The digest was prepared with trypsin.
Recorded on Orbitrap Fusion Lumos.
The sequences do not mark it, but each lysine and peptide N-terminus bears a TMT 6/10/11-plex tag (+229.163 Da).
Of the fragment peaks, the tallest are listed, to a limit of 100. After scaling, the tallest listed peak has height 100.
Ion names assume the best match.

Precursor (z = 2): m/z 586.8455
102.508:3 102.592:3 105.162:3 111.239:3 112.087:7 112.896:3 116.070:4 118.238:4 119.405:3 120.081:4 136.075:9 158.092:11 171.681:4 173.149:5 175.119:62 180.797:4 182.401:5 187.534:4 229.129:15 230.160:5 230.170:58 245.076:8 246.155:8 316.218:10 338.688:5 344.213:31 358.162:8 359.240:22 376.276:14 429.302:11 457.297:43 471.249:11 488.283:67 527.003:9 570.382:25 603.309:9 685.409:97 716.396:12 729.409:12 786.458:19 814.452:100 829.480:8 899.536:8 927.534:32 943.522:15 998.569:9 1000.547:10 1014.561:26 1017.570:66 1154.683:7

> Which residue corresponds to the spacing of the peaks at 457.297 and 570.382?
With a residue mass of 113.084, leucine or isoleucine (L/I) matches the gap of 113.085.

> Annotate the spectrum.
175.119 (y1 +R), 246.155 (y2 +A), 359.240 (y3 +I), 488.283 (y4 +E), 603.309 (y5 +D), 716.396 (y6 +L), 829.480 (y7 +L), 344.213 (b1 +N), 457.297 (b2 +L), 570.382 (b3 +L), 685.409 (b4 +D), 814.452 (b5 +E), 927.534 (b6 +I), 998.569 (b7 +A), 158.092 (y1-NH3), 229.129 (y2-NH3), 316.218 (a1), 429.302 (a2), 786.458 (a5), 899.536 (a6), 245.076 (int(DE)), 358.162 (int(LDE)), 471.249 (int(LLDE)), 112.087 (R-NH3 immonium), 230.170 (tag ion)

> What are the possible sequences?
NLLDEIAR 99%

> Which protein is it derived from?
Periplakin (PPL, A0A8I3P0I4), residues 780 to 787 (not unique: other genes encoding it, 5).

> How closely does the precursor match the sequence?
Since the calculated m/z is 586.8455, the error works out to +0.1 ppm.

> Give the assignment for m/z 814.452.
m/z 814.452 is identified as b5, representing the first 5 residues (NLLDE), charge 1+.